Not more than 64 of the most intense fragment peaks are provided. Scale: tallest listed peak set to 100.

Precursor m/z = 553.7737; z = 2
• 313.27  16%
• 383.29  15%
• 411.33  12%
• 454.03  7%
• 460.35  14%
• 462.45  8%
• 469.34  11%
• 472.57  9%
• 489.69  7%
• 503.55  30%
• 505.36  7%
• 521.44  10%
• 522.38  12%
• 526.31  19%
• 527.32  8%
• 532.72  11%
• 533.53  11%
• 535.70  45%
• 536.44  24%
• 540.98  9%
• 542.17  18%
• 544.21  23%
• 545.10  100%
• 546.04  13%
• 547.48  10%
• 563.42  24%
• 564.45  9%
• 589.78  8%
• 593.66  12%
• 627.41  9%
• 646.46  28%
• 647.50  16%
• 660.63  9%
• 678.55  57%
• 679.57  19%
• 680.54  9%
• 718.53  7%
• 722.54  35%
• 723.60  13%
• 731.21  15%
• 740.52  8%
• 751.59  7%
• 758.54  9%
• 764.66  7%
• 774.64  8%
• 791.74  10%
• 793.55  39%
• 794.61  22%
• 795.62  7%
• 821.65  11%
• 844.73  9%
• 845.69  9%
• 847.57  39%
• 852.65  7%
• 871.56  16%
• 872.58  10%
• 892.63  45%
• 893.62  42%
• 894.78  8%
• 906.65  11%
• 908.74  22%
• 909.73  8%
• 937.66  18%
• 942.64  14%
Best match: EADLDTMLAK (confidence 0.99)
Molecular formula: C46H79N11O18S
Calculated mass: 1105.5325 Da
Explained intensity: 32%
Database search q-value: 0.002
Residues whose order the peaks leave open: E1-A2, D3-L4, M7-K10
Identified fragments: 313.27 -> y3-H2O; 411.33 -> b4-H2O; 454.03 -> y8 2+; 462.45 -> y4; 526.31 -> b5-H2O; 527.32 -> b5-H2O isotope; 544.21 -> b5; 545.10 -> parent-H2O 2+; 563.42 -> y5; 564.45 -> y5 isotope; 627.41 -> b6-H2O; 678.55 -> y6; 679.57 -> y6 isotope; 774.64 -> y7-NH3; 871.56 -> b8-H2O; 872.58 -> b8-H2O isotope; 906.65 -> y8

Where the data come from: The sample was sourced from Selaginella moellendorffii. Sample conditions: run type: fraction series; material: green tissue; extract: native protein extract, size exclusion chromatography; fraction: SEC fraction 05. Enzymatic digestion was performed using trypsin. The instrument was Orbitrap Fusion Lumos. Fragment tolerance: 0.5 m/z.